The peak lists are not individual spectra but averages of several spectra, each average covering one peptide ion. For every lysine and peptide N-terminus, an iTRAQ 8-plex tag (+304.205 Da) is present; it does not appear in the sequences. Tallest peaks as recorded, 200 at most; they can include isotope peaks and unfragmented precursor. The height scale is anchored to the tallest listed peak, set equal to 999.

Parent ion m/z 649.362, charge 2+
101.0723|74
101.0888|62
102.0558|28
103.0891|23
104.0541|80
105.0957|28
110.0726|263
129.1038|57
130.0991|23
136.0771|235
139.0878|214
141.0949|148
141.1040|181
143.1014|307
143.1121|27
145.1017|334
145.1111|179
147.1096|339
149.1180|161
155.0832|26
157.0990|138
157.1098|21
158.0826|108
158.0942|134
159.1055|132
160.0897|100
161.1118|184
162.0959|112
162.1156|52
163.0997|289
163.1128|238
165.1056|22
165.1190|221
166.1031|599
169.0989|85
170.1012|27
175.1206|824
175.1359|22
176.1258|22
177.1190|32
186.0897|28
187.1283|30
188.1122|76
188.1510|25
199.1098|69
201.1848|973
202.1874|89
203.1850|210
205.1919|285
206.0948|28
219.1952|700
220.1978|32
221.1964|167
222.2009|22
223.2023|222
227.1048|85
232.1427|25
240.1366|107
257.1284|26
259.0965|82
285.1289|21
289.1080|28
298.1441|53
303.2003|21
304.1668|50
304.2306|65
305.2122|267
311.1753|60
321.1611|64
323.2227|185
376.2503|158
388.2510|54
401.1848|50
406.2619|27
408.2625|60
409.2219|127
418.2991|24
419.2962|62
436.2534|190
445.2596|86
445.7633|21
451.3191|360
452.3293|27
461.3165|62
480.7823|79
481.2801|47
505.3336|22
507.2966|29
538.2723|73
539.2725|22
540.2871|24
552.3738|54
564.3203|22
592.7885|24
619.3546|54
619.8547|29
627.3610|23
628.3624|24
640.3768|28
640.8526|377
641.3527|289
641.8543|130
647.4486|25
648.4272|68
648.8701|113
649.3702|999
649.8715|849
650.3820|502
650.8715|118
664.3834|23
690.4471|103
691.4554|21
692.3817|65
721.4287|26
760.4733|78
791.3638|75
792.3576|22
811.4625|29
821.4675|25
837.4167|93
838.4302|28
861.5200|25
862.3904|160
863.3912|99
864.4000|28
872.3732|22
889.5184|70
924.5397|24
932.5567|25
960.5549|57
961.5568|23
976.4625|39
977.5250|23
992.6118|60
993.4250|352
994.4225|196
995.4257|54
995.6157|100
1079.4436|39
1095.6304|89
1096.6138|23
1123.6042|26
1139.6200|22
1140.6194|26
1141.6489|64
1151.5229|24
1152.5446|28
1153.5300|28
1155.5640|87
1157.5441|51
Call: RGIEEAYR
P(correct): 99%
Modified residues: only the fixed ones
Elemental formula: C49[13C]7H92N17[15N]O17
Monoisotopic mass: 1296.7093 Da
Peak labels: 649.3702 (precursor^2); 649.8715 (precursor^2 M+1); 175.1206 (y1); 650.3820 (precursor^2 M+2); 640.8526 (precursor-17^2); 641.3527 (precursor-17^2 M+1); 305.2122 (tag ion); 136.0771 (Imm-Y); 436.2534 (b5-18^2); 158.0942 (y1-17); 641.8543 (precursor-17^2 M+2); 409.2219 (y3); 837.4167 (y7); 1095.6304 (a7); 445.2596 (b5^2); 480.7823 (b6^2); 760.4733 (b4); 538.2723 (y4); 889.5184 (b5); 321.1611 (y2-17); 461.3165 (b1); 960.5549 (b6); 481.2801 (b6^2 M+1); 640.3768 (precursor-18^2); 102.0558 (Imm-E); 838.4302 (y7 M+1); 1123.6042 (b7); 861.5200 (a5); 932.5567 (a6); 961.5568 (b6 M+1); 539.2725 (y4 M+1); 176.1258 (y1 M+1); 157.1098 (y1-18); 445.7633 (b5^2 M+1)

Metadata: The sample was taken from Escherichia coli. Ion dissociation was performed by HCD.